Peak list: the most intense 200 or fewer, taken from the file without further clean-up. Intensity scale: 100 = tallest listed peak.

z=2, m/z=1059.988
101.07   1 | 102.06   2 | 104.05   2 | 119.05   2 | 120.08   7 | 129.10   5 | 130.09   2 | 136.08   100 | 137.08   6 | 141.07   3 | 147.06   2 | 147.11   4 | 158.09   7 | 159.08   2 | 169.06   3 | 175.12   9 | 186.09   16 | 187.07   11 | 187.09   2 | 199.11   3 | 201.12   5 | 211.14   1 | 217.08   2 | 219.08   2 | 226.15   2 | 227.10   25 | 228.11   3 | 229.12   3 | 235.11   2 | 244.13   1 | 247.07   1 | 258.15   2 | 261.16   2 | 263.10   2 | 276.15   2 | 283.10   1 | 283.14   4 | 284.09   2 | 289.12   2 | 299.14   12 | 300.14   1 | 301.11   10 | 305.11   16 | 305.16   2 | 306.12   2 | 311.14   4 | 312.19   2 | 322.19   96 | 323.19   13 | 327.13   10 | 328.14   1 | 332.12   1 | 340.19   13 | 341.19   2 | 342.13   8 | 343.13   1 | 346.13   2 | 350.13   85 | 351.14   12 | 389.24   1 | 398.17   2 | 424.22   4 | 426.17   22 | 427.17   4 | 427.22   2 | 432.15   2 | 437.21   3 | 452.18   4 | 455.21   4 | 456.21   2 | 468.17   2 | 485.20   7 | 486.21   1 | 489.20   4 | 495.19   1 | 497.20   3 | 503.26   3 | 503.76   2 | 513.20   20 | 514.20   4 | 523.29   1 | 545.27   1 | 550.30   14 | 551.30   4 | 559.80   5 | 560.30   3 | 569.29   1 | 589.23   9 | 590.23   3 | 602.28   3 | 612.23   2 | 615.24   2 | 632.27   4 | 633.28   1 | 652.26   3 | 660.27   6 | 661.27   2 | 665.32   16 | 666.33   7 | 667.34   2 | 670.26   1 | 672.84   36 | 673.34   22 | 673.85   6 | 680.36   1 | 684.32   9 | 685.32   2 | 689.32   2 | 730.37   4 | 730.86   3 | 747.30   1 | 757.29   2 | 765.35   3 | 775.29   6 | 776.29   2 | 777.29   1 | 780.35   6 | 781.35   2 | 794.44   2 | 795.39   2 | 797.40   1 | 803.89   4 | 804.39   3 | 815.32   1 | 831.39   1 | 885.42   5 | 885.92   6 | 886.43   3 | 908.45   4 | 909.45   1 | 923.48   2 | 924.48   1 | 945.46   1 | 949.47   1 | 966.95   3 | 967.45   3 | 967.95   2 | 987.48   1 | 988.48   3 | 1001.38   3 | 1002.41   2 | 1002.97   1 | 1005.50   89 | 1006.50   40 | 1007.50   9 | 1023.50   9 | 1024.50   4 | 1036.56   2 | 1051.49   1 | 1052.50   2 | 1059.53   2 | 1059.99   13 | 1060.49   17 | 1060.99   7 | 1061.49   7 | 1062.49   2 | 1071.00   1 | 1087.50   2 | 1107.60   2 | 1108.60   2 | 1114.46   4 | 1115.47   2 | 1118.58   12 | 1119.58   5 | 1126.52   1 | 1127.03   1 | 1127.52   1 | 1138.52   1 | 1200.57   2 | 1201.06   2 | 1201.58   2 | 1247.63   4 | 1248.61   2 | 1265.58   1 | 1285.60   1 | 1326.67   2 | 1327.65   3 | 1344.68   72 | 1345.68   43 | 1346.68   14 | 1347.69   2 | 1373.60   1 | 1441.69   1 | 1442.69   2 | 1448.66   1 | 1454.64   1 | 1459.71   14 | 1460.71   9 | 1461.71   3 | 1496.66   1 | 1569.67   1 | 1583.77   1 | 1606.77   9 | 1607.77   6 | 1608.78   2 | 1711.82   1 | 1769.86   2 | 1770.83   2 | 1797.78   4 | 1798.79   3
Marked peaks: y1 175.12, y2 322.19, y3 437.21, y4 550.30, y5 665.32, y6 780.35, y7 908.45, y8 1005.50, y9 1118.58, y9^2+ 559.80, y10 1247.63, y11 1344.68, y11^2+ 672.84, y12 1459.71, y13 1606.77, y13^2+ 803.89, y14^2+ 885.42, y15^2+ 966.95, b2 187.07, b3 350.13, b4 513.20, b5 660.27, b6 775.29, b8 1001.38, b9 1114.46, b12 1454.64, b13 1569.67, b15 1797.78, y1-NH3 158.09, y2-NH3 305.16, y8-H2O 987.48, y8-NH3 988.48, y11-H2O 1326.67, y11-NH3 1327.65, y12-H2O 1441.69, y12-NH3 1442.69, b2-H2O 169.06, b3-H2O 332.12, b4-H2O 495.19, b6-H2O 757.29, a2 159.08, a4 485.20, a5 632.27, a6 747.30, p^2+ 1059.99, int PE-CO 199.11, int DL-CO 201.12, int IP 211.14, int PK 226.15, int PE 227.10, int DL 229.12, int AY 235.11, int KD 244.13, int FD 263.10, int YF-CO 283.14, int YY-CO 299.14, int YF 311.14, int YY 327.13, int PEI 340.19, int DPE 342.13, int AYY 398.17, int YFD 426.17, int DPEI 455.21, int PKDD 456.21, int FDPE 489.20, int PKDDL 569.29, int YYFD 589.23, int PEIPKD 680.36, int PKDDLD 684.32, immonium E 102.06, immonium F 120.08, immonium Y 136.08, immonium Y isotope 137.08, int PE isotope 228.11, int YY-CO isotope 300.14, y2 isotope 323.19, int YY isotope 328.14, int PEI isotope 341.19, int DPE isotope 343.13, b3 isotope 351.14, int YFD isotope 427.17, a4 isotope 486.21, b4 isotope 514.20, y4 isotope 551.30, y9^2+ isotope 560.30, int YYFD isotope 590.23, a5 isotope 633.28, b5 isotope 661.27, y5 isotope 666.33, y11^2+ isotope 673.34, y11^2+ 2nd isotope 673.85, int PKDDLD isotope 685.32, b6 isotope 776.29, y6 isotope 781.35, y13^2+ isotope 804.39, y14^2+ isotope 885.92, y14^2+ 2nd isotope 886.43, y7 isotope 909.45, y15^2+ isotope 967.45, y15^2+ 2nd isotope 967.95, y8 isotope 1006.50, y8 2nd isotope 1007.50, p^2+ isotope 1060.49, p^2+ 2nd isotope 1060.99, p^2+ 3rd isotope 1061.49, b9 isotope 1115.47, y9 isotope 1119.58, y11 isotope 1345.68, y11 2nd isotope 1346.68, y11 3rd isotope 1347.69, y12 isotope 1460.71, y12 2nd isotope 1461.71, y13 isotope 1607.77, y13 2nd isotope 1608.78, b15 isotope 1798.79
Top hit: DAYYFDPEIPKDDLDFR [0.99]
Elemental formula: C98H135N21O32
Bonds covered: 15 of 16
Precursor neutral mass: 2117.961 Da
Order not fixed by the main ion series: D1-A2

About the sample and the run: Organism: Homo sapiens. The sample: material: ejaculated spermatozoa. For digestion, trypsin was used. The technique used to fragment the peptides was HCD.